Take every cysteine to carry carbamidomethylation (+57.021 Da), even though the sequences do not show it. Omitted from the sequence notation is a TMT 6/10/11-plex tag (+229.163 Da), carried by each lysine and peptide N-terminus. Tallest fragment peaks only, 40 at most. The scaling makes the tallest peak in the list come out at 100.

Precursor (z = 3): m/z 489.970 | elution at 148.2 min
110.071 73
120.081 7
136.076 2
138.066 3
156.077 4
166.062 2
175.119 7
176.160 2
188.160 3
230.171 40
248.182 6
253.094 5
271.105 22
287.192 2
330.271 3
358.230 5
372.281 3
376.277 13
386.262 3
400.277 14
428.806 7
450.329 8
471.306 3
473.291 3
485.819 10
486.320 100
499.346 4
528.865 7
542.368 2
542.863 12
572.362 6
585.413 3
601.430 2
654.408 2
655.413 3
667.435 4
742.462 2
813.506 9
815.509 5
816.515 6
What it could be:
1. GIVKDIIHD (prob. 99%)
Modified residues: only the fixed ones | Calculated monoisotopic mass: 1466.8863 Da | Cleavages seen: 7 of 8 | Observed mass: 1466.888 Da | Order not shown by the fragments: H8-D9
Annotated peaks:
110.071 73 immonium H
120.081 7 unassigned
136.076 2 unassigned
138.066 3 unassigned
156.077 4 unassigned
166.062 2 unassigned
175.119 7 unassigned
176.160 2 unassigned
188.160 3 unassigned
230.171 40 intact tag
248.182 6 unassigned
253.094 5 y(2)-H2O
271.105 22 y(2)
287.192 2 b(1)
330.271 3 unassigned
358.230 5 unassigned
372.281 3 a(2)
376.277 13 unassigned
386.262 3 unassigned
400.277 14 b(2)
428.806 7 b(4)^2
450.329 8 unassigned
471.306 3 unassigned
473.291 3 int(KD)
485.819 10 unassigned
486.320 100 b(5)^2
499.346 4 b(3)
528.865 7 unassigned
542.368 2 unassigned
542.863 12 b(6)^2
572.362 6 int(VKD)
585.413 3 unassigned
601.430 2 unassigned
654.408 2 unassigned
655.413 3 unassigned
667.435 4 unassigned
742.462 2 unassigned
813.506 9 unassigned
815.509 5 unassigned
816.515 6 unassigned

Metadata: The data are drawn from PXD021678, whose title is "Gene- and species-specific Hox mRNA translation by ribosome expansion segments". This sample is of Mus musculus origin. Experimental condition: strain: C3H/10T1/2; material: cell lysate; extract: 4xS1m aptamer RNA pulldown, RNase A eluate. The proteins underwent trypsin digestion. The measurements used LTQ Orbitrap Elite as the mass spectrometer and HCD for fragmentation.